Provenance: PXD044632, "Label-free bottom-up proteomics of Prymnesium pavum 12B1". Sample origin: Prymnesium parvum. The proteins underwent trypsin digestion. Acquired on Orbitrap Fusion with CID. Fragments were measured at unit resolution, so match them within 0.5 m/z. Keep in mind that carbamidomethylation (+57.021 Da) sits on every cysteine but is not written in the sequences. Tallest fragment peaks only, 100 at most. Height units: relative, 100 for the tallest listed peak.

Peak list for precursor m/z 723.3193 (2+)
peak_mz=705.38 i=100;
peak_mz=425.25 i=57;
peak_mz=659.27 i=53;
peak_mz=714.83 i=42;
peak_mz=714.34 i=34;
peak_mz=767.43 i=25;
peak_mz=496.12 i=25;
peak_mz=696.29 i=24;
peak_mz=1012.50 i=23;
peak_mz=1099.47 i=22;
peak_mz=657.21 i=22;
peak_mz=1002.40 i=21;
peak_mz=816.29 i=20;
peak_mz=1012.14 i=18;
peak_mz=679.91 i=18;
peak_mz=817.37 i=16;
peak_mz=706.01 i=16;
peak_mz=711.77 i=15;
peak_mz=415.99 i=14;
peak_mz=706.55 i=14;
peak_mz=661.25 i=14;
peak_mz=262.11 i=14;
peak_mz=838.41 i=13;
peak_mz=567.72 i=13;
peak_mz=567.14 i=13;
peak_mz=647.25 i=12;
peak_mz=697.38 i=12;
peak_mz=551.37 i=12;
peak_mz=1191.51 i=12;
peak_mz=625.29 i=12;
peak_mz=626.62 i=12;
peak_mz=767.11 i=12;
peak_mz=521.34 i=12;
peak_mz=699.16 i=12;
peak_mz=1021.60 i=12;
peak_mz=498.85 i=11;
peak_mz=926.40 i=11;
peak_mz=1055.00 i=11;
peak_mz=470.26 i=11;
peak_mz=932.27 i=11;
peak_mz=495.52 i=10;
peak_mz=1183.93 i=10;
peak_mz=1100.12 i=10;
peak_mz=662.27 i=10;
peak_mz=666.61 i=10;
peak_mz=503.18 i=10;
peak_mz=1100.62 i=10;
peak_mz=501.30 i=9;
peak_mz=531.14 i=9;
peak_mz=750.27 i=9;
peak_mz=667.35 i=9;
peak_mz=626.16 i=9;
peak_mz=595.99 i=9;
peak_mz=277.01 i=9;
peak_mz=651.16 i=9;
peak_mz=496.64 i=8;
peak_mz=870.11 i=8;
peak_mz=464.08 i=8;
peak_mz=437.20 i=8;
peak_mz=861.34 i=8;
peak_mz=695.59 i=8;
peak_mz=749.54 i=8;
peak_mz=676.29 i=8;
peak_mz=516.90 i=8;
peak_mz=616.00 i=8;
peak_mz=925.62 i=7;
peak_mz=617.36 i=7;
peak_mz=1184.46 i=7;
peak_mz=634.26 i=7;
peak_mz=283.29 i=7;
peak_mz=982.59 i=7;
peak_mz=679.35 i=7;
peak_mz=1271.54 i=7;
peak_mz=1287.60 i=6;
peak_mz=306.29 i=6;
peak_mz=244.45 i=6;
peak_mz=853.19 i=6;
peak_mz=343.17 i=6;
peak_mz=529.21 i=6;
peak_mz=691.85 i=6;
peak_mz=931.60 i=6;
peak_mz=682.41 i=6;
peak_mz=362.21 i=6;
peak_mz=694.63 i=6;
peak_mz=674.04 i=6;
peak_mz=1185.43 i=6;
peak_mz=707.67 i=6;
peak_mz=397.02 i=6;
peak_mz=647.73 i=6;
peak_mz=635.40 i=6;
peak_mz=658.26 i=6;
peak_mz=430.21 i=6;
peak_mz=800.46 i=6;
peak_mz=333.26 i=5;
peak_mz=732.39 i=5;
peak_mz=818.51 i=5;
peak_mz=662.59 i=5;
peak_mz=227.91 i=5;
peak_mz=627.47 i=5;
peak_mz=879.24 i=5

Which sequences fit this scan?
{"ASSTSSSAAEAAYDK": "99%"}

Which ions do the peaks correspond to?
425.25 [y3], 714.34 [prec-H2O²⁺], 767.43 [y7], 496.12 [y4], 696.29 [y6], 1012.50 [y10], 1099.47 [y11], 661.25 [b8-H2O], 262.11 [y2], 838.41 [y8], 567.14 [y5], 697.38 [y6 M+1], 521.34 [b6], 1021.60 [b12], 932.27 [b11-H2O], 503.18 [b6-H2O], 750.27 [b9], 861.34 [b10-H2O], 1184.46 [b13], 1271.54 [a14], 1287.60 [y13], 1185.43 [b13 M+1], 732.39 [b9-H2O], 879.24 [b10]